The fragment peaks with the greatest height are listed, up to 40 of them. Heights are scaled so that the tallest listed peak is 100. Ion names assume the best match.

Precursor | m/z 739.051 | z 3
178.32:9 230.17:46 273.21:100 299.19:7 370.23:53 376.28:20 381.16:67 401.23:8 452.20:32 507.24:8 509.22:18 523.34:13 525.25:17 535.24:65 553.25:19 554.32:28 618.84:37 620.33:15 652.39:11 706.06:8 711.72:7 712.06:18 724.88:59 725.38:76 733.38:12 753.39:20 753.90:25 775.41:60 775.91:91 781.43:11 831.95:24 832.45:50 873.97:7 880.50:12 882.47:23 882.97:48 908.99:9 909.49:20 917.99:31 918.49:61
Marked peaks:
y1 +K[TMT6plex] 376.28
y2 +F 523.34
y3 +E 652.39
y4 +E 781.43
y5 +V 880.50
y7^2+ +AR 554.32
y8^2+ +E 618.84
y10^2+ +PD 724.88
y11^2+ +T 775.41
y12^2+ +I 831.95
y13^2+ +T 882.47
y14^2+ +A 917.99
b1 +[TMT6plex]-C[Trioxidation] 381.16
b2 +A 452.20
b3 +T 553.25
y14-H2O^2+ 908.99
b3-H2O 535.24
a3 525.25
tag ion 230.17
y10^2+ 13C 725.38
y11^2+ 13C 775.91
y13^2+ 13C 882.97
y14^2+ 13C 918.49
Sequence: [TMT6plex]-C[Trioxidation]ATITPDEARVEEFK[TMT6plex]
P(correct): 0.90
Mods: a TMT 6/10/11-plex tag on the N-terminus, trioxidation on C1 and a TMT 6/10/11-plex tag on K15; Monoisotopic mass: 2214.1244 Da; Matched intensity: 69%; Cleavages seen: 12 of 14; Protein: Isocitrate dehydrogenase [NADP], mitochondrial (Idh2, P54071); Residues: 113-127; Organism: Mus musculus; Precursor neutral mass: 2214.131 Da

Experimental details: The sample analysed here came from Mus musculus. Recorded for this sample: strain: C57BL/6J; material: quadriceps muscle; extract: TiO2 phosphopeptide enrichment (acetyl-lysine flow-through); sex: male; mixed groups: young, aged, aged + Corylin, pooled reference. Proteins were subjected to digestion with trypsin. Acquisition was done on Orbitrap Fusion Lumos.